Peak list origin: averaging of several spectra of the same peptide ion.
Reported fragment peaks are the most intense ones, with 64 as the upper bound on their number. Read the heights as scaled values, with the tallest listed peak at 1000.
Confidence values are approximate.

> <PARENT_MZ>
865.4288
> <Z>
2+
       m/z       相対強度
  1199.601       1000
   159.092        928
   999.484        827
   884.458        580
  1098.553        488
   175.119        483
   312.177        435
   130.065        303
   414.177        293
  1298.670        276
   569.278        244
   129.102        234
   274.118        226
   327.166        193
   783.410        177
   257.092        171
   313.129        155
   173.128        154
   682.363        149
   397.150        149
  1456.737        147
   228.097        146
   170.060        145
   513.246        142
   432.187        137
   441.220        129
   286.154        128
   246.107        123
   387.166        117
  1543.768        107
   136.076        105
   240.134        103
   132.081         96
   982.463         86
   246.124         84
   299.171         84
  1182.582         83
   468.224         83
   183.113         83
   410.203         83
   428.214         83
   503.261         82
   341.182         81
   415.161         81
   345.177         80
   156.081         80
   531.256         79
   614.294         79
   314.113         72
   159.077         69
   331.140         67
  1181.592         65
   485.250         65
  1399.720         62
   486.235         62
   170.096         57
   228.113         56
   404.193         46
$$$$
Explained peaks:
159.08,internal GT
159.09,immonium W
175.12,y1
228.10,internal SGT-18
246.11,internal SGT
246.12,a2
274.12,b2
312.18,y2
313.13,b3-18
331.14,b3
345.18,internal SGTV
404.19,a4
414.18,b4-18
432.19,b4
441.22,y3
503.26,a5
513.25,b5-18
531.26,b5
569.28,y4
614.29,b6-18
682.36,y5
783.41,y6
884.46,y7
982.46,y8-17
999.48,y8
1098.55,y9
1181.59,y10-18
1182.58,y10-17
1199.60,y10
1298.67,y11
1399.72,y12
1456.74,y13
1543.77,y14
Candidates, best first: {"WSGTVTVDTTIQEHR": "99%"}
Chemical formula: C74H116N22O26 | Monoisotopic mass: 1728.8431 Da | Matched intensity: 74% | Cleavages seen: 14 of 14 | Protein match: Colicin I receptor (cirA, P17315) | Protein positions: 164-178

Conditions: Sample origin: Escherichia coli. Fragmentation type: HCD.